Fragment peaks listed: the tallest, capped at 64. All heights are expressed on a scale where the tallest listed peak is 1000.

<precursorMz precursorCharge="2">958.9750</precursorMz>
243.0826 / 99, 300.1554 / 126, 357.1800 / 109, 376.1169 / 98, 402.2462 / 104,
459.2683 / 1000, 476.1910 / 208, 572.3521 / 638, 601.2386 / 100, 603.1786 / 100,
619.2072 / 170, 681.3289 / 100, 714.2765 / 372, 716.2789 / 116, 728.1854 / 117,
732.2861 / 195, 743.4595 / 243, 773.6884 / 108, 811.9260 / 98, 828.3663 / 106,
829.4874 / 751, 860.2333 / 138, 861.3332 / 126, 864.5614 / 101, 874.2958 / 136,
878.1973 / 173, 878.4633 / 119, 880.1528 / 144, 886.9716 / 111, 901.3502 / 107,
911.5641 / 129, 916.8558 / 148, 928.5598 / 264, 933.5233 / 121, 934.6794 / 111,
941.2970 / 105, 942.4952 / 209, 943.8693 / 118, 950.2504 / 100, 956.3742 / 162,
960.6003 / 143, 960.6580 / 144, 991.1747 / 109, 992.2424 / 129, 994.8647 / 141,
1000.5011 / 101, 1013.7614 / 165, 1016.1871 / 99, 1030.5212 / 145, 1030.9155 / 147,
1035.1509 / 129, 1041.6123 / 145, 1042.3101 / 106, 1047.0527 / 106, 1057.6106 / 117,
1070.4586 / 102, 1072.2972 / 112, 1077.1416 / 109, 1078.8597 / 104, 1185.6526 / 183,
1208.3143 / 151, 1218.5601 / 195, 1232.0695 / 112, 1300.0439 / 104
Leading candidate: EMDENLEQVSGIIGNLR
Confidence in the match: very strong
Calculated mass: 1915.9309 Da | Precursor mass error: +2.3 ppm | Share of listed intensity explained: 39% | Cleavages seen: 9 of 16 | Organism: Mus musculus
Explained peaks: {"y3": 402.2462, "y4": 459.2683, "y5": 572.3521, "y8": 829.4874, "y9": 928.5598, "y11": 1185.6526, "b3": 376.1169, "b5": 619.2072, "b6": 732.2861, "b7": 861.3332, "b2-H2O": 243.0826, "b6-H2O": 714.2765, "b9-H2O": 1070.4586, "internal ENL": 357.1800}

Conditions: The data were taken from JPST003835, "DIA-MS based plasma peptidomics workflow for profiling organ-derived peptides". The biological source of the sample is Mus musculus. No protease step here; the peptides were measured undigested. MS used: timsTOF HT.